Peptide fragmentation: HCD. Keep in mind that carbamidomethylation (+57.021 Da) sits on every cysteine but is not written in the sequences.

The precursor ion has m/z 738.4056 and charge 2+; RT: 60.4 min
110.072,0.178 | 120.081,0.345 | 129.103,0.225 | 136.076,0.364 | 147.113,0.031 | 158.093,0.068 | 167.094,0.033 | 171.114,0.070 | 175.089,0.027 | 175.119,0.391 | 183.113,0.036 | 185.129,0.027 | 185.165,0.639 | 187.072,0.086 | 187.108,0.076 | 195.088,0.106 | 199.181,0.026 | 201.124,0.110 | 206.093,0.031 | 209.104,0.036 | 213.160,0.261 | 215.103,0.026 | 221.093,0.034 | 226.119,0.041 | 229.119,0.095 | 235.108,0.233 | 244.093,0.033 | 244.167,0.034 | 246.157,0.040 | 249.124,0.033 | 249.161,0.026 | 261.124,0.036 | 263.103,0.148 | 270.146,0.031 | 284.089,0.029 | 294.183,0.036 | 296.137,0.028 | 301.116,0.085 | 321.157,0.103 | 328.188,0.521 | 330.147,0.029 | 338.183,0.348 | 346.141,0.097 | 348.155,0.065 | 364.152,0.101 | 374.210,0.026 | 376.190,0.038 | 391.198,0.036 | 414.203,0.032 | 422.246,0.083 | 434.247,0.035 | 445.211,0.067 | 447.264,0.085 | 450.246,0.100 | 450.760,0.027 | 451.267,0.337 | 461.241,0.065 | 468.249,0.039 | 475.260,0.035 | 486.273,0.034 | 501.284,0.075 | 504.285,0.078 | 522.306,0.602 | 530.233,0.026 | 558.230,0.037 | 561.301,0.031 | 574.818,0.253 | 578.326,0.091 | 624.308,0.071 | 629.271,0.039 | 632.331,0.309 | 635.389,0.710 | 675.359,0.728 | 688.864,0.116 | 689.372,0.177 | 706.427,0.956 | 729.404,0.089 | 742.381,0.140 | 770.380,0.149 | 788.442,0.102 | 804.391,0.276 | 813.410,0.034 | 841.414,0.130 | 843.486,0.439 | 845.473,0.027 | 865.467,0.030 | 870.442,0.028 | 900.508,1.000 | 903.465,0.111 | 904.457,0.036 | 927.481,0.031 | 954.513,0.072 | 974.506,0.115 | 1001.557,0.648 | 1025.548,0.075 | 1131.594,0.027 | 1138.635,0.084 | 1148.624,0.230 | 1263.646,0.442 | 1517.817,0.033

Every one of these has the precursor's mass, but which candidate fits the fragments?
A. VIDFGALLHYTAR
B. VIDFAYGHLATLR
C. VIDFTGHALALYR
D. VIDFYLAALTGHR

C, peptide VIDFTGHALALYR. b and y ions that find a matching peak: 12 for A, 11 for B, 25 for C and 11 for D.

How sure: 0.99
Annotated peaks: imm. H 110.072 | imm. F 120.081 | imm. Y 136.076 | y1-NH3 158.093 | GH-CO internal 167.094 | y1 175.119 | AL internal 185.129 | a2 185.165 | GH internal 195.088 | ID-CO internal 201.124 | HA internal 209.104 | b2 213.160 | ID internal 229.119 | DF-CO internal 235.108 | FT internal 249.124 | DF internal 263.103 | TGH internal 296.137 | y2-NH3 321.157 | b3 328.188 | y2 338.183 | DFT-H2O internal 346.141 | DFT internal 364.152 | IDF internal 376.190 | y7++ 422.246 | y3-NH3 434.247 | a4 447.264 | y8++ 450.760 | y3 451.267 | b4 475.260 | y9++ 501.284 | y4 522.306 | y10++ 574.818 | y11++ 632.331 | y5 635.389 | y12++ 688.864 | y12++ iso1 689.372 | y6 706.427 | precursor-H2O++ 729.404 | b7 770.380 | b8 841.414 | y7 843.486 | y8 900.508 | b9 954.513 | y9 1001.557 | b10 1025.548 | y10-NH3 1131.594 | b11 1138.635 | y10 1148.624 | y11 1263.646